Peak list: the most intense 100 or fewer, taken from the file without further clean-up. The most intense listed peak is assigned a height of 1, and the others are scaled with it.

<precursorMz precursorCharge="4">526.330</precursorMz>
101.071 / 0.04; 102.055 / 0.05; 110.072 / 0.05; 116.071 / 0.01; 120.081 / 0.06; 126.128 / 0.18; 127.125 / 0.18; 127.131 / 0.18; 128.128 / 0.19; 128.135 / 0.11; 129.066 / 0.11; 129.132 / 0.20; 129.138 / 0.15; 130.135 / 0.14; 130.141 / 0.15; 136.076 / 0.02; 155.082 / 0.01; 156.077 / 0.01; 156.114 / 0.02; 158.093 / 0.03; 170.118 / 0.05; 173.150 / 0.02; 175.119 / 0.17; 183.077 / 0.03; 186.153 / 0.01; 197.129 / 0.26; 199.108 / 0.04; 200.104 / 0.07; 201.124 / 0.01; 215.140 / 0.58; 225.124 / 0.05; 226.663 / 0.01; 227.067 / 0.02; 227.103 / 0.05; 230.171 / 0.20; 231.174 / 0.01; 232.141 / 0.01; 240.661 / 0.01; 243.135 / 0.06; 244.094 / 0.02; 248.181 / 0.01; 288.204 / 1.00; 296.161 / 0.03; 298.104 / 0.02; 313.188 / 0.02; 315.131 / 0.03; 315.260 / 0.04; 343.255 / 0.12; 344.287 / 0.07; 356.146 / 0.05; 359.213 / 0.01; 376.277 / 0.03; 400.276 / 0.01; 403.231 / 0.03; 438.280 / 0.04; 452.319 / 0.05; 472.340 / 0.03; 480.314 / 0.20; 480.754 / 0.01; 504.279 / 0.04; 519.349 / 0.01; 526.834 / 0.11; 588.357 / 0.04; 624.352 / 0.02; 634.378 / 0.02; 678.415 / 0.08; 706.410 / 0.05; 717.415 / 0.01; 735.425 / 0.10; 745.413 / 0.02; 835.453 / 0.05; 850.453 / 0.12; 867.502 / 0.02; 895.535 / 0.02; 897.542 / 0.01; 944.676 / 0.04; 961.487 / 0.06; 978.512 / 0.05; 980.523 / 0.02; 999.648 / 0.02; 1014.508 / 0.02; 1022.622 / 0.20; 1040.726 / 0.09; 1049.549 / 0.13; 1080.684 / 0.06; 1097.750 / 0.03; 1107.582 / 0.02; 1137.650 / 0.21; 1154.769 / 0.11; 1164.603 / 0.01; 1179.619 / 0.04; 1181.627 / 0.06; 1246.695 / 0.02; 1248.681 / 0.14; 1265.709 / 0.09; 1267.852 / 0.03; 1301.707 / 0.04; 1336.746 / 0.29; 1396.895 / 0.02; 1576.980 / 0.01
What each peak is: 376.28 -> y1 +K(tmt), 472.34 -> y4^2 +PLK(tmt), 1040.73 -> y5 +P, 1097.75 -> y6 +G, 1154.77 -> y7 +G, 1267.85 -> y8 +L, 1396.90 -> y9 +E, 343.26 -> b1 +(tmt)-L, 480.31 -> b2 +H, 240.66 -> b2^2, 706.41 -> b4 +PE, 835.45 -> b5 +E, 315.26 -> a1, 452.32 -> a2, 678.42 -> a4, 102.06 -> Imm-E, 110.07 -> Imm-H, 230.17 -> cleaved tag, 126.13 -> reporter ion, 127.13 -> reporter ion, 127.13 -> reporter ion, 128.13 -> reporter ion, 128.14 -> reporter ion, 129.13 -> reporter ion, 129.14 -> reporter ion, 130.14 -> reporter ion, 130.14 -> reporter ion, 231.17 -> cleaved tag M+1
Best match: (tmt)-LHPEELGGPPLK(tmt)K(tmt)
Confidence in the match: good
Matched intensity: 34%; Backbone bonds with an ion: 9 of 12; Protein: NGFI-A-binding protein 2 (NAB2, Q15742); Location: 365-377; Order taken from the database: P3-E4, P10-K12

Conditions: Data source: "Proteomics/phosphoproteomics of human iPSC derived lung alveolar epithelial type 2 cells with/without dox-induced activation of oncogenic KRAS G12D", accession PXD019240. Species sampled: Homo sapiens. Experimental condition: strain: iPSC line with NKX2-1 GFP and SFTPC tdTomato reporters; material: iPSC-derived alveolar epithelial type 2 cells; genotype: doxycycline-inducible KRAS G12D in AAVS1; extract: whole proteome; tmt mix: doxycycline vs vehicle. Digestion of the proteins employed trypsin. Instrument of acquisition: Q Exactive HF-X. Peaks come from MaxQuant's processed lists, in which most multiply charged fragments are given as 1+.